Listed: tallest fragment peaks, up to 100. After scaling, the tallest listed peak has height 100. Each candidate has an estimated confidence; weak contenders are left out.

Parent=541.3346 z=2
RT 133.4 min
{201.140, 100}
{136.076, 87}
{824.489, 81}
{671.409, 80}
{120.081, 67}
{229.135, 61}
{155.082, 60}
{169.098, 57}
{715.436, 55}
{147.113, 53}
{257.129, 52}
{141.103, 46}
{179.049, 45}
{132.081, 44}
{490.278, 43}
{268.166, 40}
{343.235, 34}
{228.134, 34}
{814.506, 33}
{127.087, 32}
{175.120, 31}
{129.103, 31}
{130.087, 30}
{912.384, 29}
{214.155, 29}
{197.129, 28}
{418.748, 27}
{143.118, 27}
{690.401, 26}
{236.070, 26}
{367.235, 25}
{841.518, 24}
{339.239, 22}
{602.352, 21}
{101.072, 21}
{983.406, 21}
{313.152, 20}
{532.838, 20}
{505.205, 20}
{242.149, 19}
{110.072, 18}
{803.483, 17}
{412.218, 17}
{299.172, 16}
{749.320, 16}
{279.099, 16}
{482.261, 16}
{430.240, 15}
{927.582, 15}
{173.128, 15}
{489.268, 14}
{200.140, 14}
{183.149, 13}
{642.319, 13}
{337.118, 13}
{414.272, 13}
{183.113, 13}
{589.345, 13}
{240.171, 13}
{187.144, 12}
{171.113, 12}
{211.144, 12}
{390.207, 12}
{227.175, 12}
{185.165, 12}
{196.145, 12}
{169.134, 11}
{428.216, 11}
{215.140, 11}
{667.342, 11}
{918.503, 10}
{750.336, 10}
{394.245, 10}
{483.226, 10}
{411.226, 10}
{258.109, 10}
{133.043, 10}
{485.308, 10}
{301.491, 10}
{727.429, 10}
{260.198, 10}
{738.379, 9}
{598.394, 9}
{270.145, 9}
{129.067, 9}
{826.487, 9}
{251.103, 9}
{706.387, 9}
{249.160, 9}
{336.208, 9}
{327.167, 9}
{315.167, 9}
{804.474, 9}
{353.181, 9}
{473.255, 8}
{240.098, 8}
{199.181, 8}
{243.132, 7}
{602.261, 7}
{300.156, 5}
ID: GPLVILDQVK
Match confidence: 99%
PTMs: none
Molecular formula: C50H88N12O14
Calculated mass: 1080.6543 Da
Precursor mass error: +0.3 ppm
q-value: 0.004
Precursor neutral mass: 1080.655 Da
Cleavage: one end was not made by the enzyme
Stretches of unproven order: G1-P2, D7-V9
Labelled peaks:
101.072 imm Q
127.087 a2
129.103 y1-H2O
130.087 y1-NH3
147.113 y1
155.082 b2
240.171 a3
268.166 b3
339.239 a4
367.235 b4
489.268 y4
602.352 y5
715.436 y6
814.506 y7
927.582 y8

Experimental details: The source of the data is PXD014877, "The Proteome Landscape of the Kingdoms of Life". Sample details: organism: Gallus gallus; fraction: high-pH fraction 7. Enzyme used for proteolysis: trypsin. Run on Q Exactive, fragmented with HCD.